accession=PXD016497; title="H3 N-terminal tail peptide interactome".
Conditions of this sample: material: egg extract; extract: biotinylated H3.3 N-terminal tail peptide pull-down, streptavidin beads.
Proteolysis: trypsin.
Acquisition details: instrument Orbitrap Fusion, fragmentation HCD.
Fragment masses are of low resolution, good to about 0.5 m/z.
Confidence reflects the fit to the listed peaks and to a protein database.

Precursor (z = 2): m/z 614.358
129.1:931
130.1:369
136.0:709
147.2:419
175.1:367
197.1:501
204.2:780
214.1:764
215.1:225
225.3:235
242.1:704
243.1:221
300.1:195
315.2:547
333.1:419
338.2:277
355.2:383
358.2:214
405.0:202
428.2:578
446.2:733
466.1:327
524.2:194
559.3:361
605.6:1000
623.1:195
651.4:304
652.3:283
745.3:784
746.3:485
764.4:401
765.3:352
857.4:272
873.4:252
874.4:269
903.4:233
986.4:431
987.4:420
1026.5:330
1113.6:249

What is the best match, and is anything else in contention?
{"QLLQWIIEGK": "99%"}

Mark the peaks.
ion	m/z
y1-18	129.1
y1	147.2
y2	204.2
a2	214.1
b2	242.1
y3	333.1
b3-17	338.2
b3	355.2
y4	446.2
b4-17	466.1
y5	559.3
p-18^2	605.6
y6	745.3
y6+i	746.3
b6-18	764.4
y7	873.4
y8	986.4

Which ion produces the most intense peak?
The annotation at m/z 605.6 is p-18^2, which stands for the whole peptide after loss of water.

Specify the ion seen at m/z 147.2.
m/z 147.2 is labelled y1, which refers to the last residue (K), charge 1+.

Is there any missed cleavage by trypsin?
Missed cleavages: none.